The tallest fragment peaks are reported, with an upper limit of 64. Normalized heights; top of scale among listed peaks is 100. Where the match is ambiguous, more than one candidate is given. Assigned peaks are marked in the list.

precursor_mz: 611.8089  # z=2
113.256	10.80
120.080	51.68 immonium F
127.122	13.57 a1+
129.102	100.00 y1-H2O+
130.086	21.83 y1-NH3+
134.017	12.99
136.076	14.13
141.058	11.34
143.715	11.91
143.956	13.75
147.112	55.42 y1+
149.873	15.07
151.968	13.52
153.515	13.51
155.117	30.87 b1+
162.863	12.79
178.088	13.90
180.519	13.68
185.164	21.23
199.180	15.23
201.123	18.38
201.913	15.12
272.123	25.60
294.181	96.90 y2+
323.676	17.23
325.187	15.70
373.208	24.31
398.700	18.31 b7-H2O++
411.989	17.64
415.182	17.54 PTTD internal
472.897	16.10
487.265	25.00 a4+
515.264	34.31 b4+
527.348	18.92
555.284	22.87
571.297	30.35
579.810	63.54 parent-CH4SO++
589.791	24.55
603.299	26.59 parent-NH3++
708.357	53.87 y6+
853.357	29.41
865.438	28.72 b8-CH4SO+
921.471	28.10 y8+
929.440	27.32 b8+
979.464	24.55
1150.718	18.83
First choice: (+26)-KM(ox)NVPTTDFK
Est. probability: 90%
Mods: an acetaldehyde adduct on the N-terminus and oxidation on M2
Precursor error: -2.5 ppm
Share of listed intensity explained: 57%
Bonds covered: 5 of 9
Protein's organism: Flavobacterium johnsoniae
Precursor neutral mass: 1221.603 Da

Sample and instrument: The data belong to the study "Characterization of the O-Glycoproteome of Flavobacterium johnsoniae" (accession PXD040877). Sampled organism(s): Flavobacterium johnsoniae UW101. Recorded for this sample: strain: UW101; extract: SDS-PAGE gel bands, trypsin digest. Digested with trypsin. Analysis was carried out on Orbitrap Fusion Lumos.